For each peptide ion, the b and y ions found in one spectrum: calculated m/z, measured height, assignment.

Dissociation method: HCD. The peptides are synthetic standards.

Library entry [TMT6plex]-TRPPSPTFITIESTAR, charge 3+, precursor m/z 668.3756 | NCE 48
<peaks>
175.1190:999 [y1]
244.1631:34 [b2++]
246.1561:152 [y2]
282.1428:237 [y5++]
292.6895:51 [b3++]
331.2179:169 [b1]
341.2159:51 [b4++]
347.2037:68 [y3]
384.7319:68 [b5++]
433.2583:34 [b6++]
434.2358:474 [y4]
483.7821:220 [b7++]
487.3190:135 [b2]
557.3163:440 [b8++]
563.2784:237 [y5]
613.8584:102 [b9++]
664.3822:119 [b10++]
676.3624:135 [y6]
768.4565:34 [b5]
777.4101:237 [y7]
890.4942:102 [y8]
966.5570:68 [b7]
1037.5626:68 [y9]
1113.6254:51 [b8]
1138.6102:34 [y10]
1235.6631:34 [y11]
</peaks>

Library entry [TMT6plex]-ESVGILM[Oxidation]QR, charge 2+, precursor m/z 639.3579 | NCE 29
<peaks>
175.1190:619 [y1]
303.1775:160 [y2]
359.2128:759 [b1]
446.2448:380 [b2]
450.2129:40 [y3]
545.3132:480 [b3]
563.2970:140 [y4]
602.3347:320 [b4]
715.4188:999 [b5]
733.4025:430 [y6]
828.5028:869 [b6]
832.4709:130 [y7]
919.5030:599 [y8]
975.5382:350 [b7]
1103.5968:240 [b8]
</peaks>

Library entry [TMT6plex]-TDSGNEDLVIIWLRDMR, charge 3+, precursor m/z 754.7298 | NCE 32
<peaks>
175.1190:176 [y1]
306.1594:999 [y2]
331.2179:39 [b1]
421.1864:20 [y3]
446.2448:118 [b2]
533.2769:20 [b3]
657.8894:118 [y10++]
690.3716:20 [y5]
704.3412:59 [b5]
833.3839:39 [b6]
876.4509:39 [y6]
908.9724:98 [y15++]
921.5016:20 [b14++]
948.4108:313 [b7]
966.4858:20 [y16++]
979.0151:881 [b15++]
989.5349:39 [y7]
1044.5353:39 [b16++]
1061.4949:137 [b8]
1102.6190:39 [y8]
1160.5632:98 [b9]
1273.6473:39 [b10]
1386.7314:20 [b11]
</peaks>

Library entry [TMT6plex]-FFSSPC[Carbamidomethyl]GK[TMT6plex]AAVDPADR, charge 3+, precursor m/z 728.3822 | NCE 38
<peaks>
175.1190:300 [y1]
290.1459:20 [y2]
377.2386:110 [b1]
458.2358:999 [y4]
524.3070:40 [b2]
611.3391:40 [b3]
685.3705:30 [b8++]
698.3711:50 [b4]
720.8891:30 [b9++]
743.3877:30 [y12++]
756.4077:40 [b10++]
805.9419:20 [b11++]
863.4554:180 [b12++]
903.9539:10 [y15++]
1005.0138:10 [b15++]
</peaks>

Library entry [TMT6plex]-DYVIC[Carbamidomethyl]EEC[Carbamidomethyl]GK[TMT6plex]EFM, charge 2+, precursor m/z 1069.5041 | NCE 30
<peaks>
150.0583:10 [y1]
345.1971:739 [b1]
508.2605:669 [b2]
607.3289:999 [b3]
720.4130:589 [b4]
783.4272:80 [y4]
840.4487:190 [y5]
856.9230:390 [b10++]
880.4436:170 [b5]
921.4443:789 [b11++]
994.9785:549 [b12++]
1000.4794:280 [y6]
1009.4862:170 [b6]
1129.5220:200 [y7]
1138.5288:190 [b7]
1258.5646:170 [y8]
1298.5594:60 [b8]
1355.5809:30 [b9]
1418.5952:400 [y9]
1531.6792:280 [y10]
1630.7477:90 [y11]
1793.8110:100 [y12]
</peaks>

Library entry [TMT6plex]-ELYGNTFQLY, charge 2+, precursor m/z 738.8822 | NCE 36
<peaks>
182.0812:210 [y1]
295.1652:130 [y2]
359.2128:190 [b1]
423.2238:20 [y3]
472.2969:390 [b2]
635.3602:549 [b3]
692.3817:450 [b4]
806.4246:889 [b5]
907.4723:999 [b6]
1054.5406:370 [b7]
1182.5992:220 [b8]
</peaks>

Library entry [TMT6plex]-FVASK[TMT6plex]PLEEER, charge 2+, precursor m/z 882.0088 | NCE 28
<peaks>
175.1190:809 [y1]
304.1616:669 [y2]
377.2386:999 [b1]
433.2041:380 [y3]
476.3070:599 [b2]
496.3207:160 [b5++]
547.3442:370 [b3]
562.2467:70 [y4]
601.3891:90 [b7++]
608.8404:80 [y8++]
634.3762:200 [b4]
644.3589:160 [y9++]
665.9104:160 [b8++]
693.8931:240 [y10++]
730.4317:220 [b9++]
772.3835:749 [y6]
794.9530:370 [b10++]
991.6341:470 [b5]
1129.6415:180 [y7]
1201.7709:110 [b7]
1216.6735:360 [y8]
1287.7106:759 [y9]
1330.8135:180 [b8]
1386.7791:589 [y10]
1459.8561:240 [b9]
1588.8987:400 [b10]
</peaks>

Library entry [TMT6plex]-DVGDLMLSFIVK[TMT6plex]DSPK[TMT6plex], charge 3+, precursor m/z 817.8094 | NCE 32
<peaks>
345.1971:236 [b1]
376.2757:708 [y1]
444.2656:164 [b2]
473.3285:454 [y2]
501.2870:91 [b3]
516.8263:182 [y5++]
560.3605:872 [y3]
566.3605:218 [y6++]
616.3140:563 [b4]
622.9026:127 [y7++]
675.3875:291 [y4]
729.3980:200 [b5]
739.9528:182 [y9++]
796.4948:236 [y10++]
860.4385:182 [b6]
862.0151:73 [y11++]
889.0203:345 [b12++]
918.5571:545 [y12++]
946.5338:999 [b13++]
973.5226:145 [b7]
976.0706:109 [y13++]
990.0498:291 [b14++]
1004.5813:254 [y14++]
1032.6454:254 [y5]
1054.1155:182 [y15++]
1060.5546:164 [b8]
1131.7137:145 [y6]
1244.7979:91 [y7]
1320.7070:91 [b10]
</peaks>